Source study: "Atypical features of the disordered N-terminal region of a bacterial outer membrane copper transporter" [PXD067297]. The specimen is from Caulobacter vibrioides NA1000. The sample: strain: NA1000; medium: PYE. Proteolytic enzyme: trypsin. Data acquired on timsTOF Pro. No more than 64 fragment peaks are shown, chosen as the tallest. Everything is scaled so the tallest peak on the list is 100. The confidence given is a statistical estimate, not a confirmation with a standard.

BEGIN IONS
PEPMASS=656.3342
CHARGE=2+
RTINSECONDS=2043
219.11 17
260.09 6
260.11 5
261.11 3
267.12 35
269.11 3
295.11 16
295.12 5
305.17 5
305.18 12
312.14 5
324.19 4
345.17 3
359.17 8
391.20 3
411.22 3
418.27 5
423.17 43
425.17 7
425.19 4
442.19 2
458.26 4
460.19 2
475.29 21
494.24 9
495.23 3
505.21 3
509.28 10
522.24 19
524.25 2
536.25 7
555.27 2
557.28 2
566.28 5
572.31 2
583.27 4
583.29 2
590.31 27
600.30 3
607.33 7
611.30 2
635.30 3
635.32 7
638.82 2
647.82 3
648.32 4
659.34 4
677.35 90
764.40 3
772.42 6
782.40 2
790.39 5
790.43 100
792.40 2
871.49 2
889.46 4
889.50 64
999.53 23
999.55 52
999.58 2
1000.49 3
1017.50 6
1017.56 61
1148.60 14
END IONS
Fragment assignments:
y3	305.18
y4	418.27
y5	475.29
y6	590.31
y7	677.35
y8	790.43
y9	889.50
y10	1017.56
y10++	509.28
y11	1148.60
b2	295.11
b3	423.17
b4	522.24
b5	635.32
y5-NH3	458.26
y7-H2O	659.34
y8-H2O	772.42
y9-H2O	871.49
y10-H2O	999.55
y11-NH3++	566.28
b4-NH3	505.21
a2	267.12
a4	494.24
a5	607.33
p-NH3++	647.82
MQ internal	260.11
MQV internal	359.17
p-NH3++ isotope	648.32
Sequences that fit:
1. YMQVLSDGLSAK - very strong
Modifications: none
Formula: C57H94N14O19S
Theoretical neutral mass: 1310.6540 Da
Error: -0.1 ppm
Share of listed intensity explained: 80%
Cleavages seen: 9 of 11
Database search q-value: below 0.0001
From protein: Formyltetrahydrofolate deformylase (purU, A0A0H3CE68)